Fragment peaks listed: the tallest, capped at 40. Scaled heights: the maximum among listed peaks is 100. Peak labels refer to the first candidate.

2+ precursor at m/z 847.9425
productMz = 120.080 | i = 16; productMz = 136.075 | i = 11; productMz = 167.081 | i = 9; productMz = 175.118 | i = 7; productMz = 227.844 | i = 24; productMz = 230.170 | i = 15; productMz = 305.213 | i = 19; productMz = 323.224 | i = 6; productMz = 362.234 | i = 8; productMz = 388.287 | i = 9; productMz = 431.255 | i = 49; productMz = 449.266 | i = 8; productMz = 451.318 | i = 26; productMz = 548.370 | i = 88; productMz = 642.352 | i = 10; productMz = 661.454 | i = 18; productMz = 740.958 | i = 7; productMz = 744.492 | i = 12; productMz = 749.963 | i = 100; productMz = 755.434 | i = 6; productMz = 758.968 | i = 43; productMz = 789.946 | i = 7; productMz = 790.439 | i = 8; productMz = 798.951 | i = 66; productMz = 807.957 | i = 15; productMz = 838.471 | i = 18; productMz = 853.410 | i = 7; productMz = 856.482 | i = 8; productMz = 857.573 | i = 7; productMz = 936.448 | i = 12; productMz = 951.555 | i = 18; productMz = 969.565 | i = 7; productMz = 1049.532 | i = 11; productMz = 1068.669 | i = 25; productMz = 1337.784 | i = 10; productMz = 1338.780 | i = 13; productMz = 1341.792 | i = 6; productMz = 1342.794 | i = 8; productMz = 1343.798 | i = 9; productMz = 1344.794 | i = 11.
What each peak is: 451.318 -> y1 | 548.370 -> y2 | 661.454 -> y3 | 362.234 -> b1 | 853.410 -> b5 | 744.492 -> y4-H3PO4 | 857.573 -> y5-H3PO4 | 1068.669 -> y7-H3PO4 | 431.255 -> b2-H3PO4 | 642.352 -> b4-H3PO4 | 755.434 -> b5-H3PO4 | 936.448 -> b6-H3PO4 | 1049.532 -> b7-H3PO4 | 798.951 -> prec-H3PO4²⁺ | 305.213 -> intact tag
First choice: [+304.2071]-GS[+79.9663]PNLT[+79.9663]LPK[+304.2071]
Posterior probability: 99%
Modifications: a TMTpro tag on the N-terminus, phosphorylation on S2, phosphorylation on T6 and a TMTpro tag on K9
Calculated mass: 1693.8702 Da
Explained intensity: 48%
Protein: Tyrosine-protein phosphatase non-receptor type 13 (PTPN13, Q12923)
Species: Homo sapiens
Measured neutral mass: 1693.870 Da
Order taken from the database: S2-L5

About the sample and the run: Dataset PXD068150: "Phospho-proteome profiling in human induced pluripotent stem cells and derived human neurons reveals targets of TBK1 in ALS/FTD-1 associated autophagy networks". The sample is from Homo sapiens. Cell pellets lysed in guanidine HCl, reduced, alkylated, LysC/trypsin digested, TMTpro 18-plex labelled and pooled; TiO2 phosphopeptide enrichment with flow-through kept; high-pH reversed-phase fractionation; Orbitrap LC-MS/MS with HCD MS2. Recorded for this sample: method: TMTpro 18-plex, Orbitrap HCD MS2. Digestion protease: trypsin. These are HCD spectra.